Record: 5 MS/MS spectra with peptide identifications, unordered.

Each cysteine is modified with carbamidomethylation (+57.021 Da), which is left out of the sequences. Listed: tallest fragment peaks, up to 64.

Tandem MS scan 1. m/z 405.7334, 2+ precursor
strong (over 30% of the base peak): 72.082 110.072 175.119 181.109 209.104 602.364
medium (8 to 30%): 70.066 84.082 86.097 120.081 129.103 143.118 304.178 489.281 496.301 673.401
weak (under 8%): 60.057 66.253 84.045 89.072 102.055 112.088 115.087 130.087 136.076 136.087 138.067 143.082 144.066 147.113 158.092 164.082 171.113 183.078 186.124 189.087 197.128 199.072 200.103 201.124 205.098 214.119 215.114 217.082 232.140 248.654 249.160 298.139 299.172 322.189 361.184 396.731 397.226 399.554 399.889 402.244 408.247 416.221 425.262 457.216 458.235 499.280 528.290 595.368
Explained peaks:
  110.072 imm. H
  209.104 b2
  181.109 a2
  175.119 y1
  602.364 y6
  143.118 int(GI-CO)
  673.401 y7
  86.097 imm. L/I
  489.281 y5
  304.178 b3-H2O
  171.113 int(GI)
  112.088 imm. R-NH3
  396.731 precursor-H2O++
  402.244 y4
  158.092 y1-NH3
  322.189 b3
  232.140 y2
  215.114 y2-NH3
  201.124 int(LS)
Top candidate: HALSGIGR 99%
Mods: none | Elemental formula: C34H59N13O10 | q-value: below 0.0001 | Protein: Transcriptional regulator (FRAAL2174, Q0RNR3) | Observed mass: 809.452 Da | Residues the ladder does not order: G5-I6

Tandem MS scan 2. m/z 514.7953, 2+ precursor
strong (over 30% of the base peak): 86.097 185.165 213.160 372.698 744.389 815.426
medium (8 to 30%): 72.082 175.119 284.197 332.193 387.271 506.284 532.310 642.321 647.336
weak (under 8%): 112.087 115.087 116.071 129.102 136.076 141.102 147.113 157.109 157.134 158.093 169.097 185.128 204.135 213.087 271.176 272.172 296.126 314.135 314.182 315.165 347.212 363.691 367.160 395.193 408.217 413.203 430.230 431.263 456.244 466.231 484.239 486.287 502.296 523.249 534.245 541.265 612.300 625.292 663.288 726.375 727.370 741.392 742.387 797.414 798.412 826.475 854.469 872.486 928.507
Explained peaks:
  185.165 a2
  213.160 b2
  372.698 y7++
  86.097 imm. L/I
  744.389 y7
  815.426 y8
  72.082 imm. V
  332.193 y3
  647.336 y6
  532.310 y5
  284.197 b3
  315.165 y3-NH3
  314.182 y3-H2O
  408.217 y8++
  141.102 int(AP-CO)
  213.087 int(PD)
  363.691 y7-H2O++
  431.263 y4
  314.135 int(PDT)
  541.265 int(PDTVQ)
  204.135 y2
  129.102 y1-H2O
  169.097 int(AP)
  413.203 int(PDTV)
  296.126 int(PDT-H2O)
  185.128 int(IA)
  147.113 y1
  798.412 y8-H2O isotope
  797.414 y8-H2O
  456.244 y9-NH3++
  726.375 y7-H2O
  157.134 int(IA-CO)
  928.507 y9
  727.370 y7-NH3
Top candidate: VIAPDTVQGK via the M+1 peak 90%
Mods: none | Elemental formula: C45H78N12O15 | Observed mass: 1027.576 Da (M+1 peak) | Residues the ladder does not order: none
Probable co-eluting peptide: RLQEDVLR [z=2] - y1 175.119, y3 387.271, y4 502.296, b5 642.321, b6 741.392, b7 854.469, y7 872.486

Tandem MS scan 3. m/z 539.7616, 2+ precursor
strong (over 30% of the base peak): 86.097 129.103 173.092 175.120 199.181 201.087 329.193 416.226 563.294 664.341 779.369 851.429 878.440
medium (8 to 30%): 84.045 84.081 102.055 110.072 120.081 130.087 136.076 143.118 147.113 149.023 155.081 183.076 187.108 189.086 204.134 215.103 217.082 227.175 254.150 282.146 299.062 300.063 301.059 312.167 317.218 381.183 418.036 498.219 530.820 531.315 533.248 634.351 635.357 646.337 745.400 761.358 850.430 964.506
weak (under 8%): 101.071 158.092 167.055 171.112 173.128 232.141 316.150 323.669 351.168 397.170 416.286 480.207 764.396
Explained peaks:
  779.369 y7
  201.087 b2
  664.341 y6
  416.226 y4
  563.294 y5
  173.092 a2
  329.193 y3
  175.120 y1
  878.440 y8
  183.076 b2-H2O
  312.167 y3-NH3
  120.081 imm. F
  217.082 int(DT)
  215.103 int(VD)
  155.081 int(PG)
  761.358 y7-H2O
  143.118 int(AV-CO)
  381.183 y7-H2O++
  102.055 a1
  187.108 int(VD-CO)
  498.219 b5-H2O
  189.086 int(DT-CO)
  84.045 imm. E-H2O
  646.337 y6-H2O
  397.170 b4-H2O
  158.092 y1-NH3
  171.112 int(AV)
  232.141 y2
  323.669 y6-H2O++
  316.150 int(VDT)
Top candidate: EAVDTFSPGR 99%
Mods: none | Elemental formula: C46H71N13O17 | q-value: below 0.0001 | Protein: Transcriptional regulator (FRAAL2174, Q0RNR3) | Observed mass: 1077.509 Da | Residues the ladder does not order: E1-A2

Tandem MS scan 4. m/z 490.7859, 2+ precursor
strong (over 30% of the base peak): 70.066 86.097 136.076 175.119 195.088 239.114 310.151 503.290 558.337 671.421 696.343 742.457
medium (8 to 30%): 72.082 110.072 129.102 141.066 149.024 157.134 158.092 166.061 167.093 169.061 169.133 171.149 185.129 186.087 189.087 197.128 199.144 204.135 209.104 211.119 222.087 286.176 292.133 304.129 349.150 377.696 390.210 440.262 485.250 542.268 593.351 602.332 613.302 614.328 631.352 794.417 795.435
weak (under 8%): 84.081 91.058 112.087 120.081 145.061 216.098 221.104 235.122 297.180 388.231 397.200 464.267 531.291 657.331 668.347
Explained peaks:
  239.114 b2
  742.457 y8
  310.151 b3
  175.119 y1
  671.421 y7
  558.337 y6
  86.097 imm. L/I
  110.072 imm. H
  157.134 int(AL-CO)
  440.262 y9++
  185.129 int(AL)
  158.092 y1-NH3
  211.119 a2
  209.104 int(HA)
  112.087 imm. R-NH3
  221.104 b2-H2O
  388.231 y4
Top candidate: THALGLAAAR 99%
Mods: none | Elemental formula: C42H73N15O12 | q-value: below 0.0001 | Protein: Transcriptional regulator (FRAAL2174, Q0RNR3) | Observed mass: 979.557 Da | Residues the ladder does not order: G5-L6

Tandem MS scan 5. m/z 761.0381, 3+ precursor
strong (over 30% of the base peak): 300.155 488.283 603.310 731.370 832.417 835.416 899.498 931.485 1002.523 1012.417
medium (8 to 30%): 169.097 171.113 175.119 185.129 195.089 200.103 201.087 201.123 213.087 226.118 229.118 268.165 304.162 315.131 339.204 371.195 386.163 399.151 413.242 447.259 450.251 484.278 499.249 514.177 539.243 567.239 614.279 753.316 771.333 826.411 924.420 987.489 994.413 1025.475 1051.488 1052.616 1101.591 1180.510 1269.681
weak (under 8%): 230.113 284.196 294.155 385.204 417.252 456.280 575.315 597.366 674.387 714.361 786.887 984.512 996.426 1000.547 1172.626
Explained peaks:
  832.417 y7
  1002.523 y9
  931.485 y8
  1012.417 b11
  300.155 b3
  731.370 y6
  488.283 y4
  603.310 y5
  175.119 y1
  1180.510 b13
  169.097 int(PA)
  1269.681 y12
  1101.591 y10
  371.195 b4
  614.279 b7
  399.151 int(ADPD)
  229.118 b2
  339.204 int(PAVA)
  268.165 int(PAV)
  499.249 b6
  171.113 int(AV)
  315.131 int(QDA)
  994.413 b11-H2O
  201.123 a2
  304.162 y2
  213.087 int(DP)
  567.239 int(PDGEPA)
  185.129 int(AL)
  200.103 int(AAG)
  1172.626 y11
  230.113 int(TQ)
  984.512 y9-H2O
Top candidate: LDAAGADPDGEPAVAVTQDALER 99%
Mods: none | Elemental formula: C95H153N27O38 | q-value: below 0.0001 | Protein: Transcriptional regulator (FRAAL2174, Q0RNR3) | Observed mass: 2280.092 Da | Residues the ladder does not order: L1-D2, G5-A6, P8-E11, A20-L21

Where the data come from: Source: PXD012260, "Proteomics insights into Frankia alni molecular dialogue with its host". Sampled organism(s): Frankia alni ACN14a. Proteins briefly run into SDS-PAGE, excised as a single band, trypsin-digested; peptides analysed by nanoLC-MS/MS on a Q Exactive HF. For digestion, trypsin was used.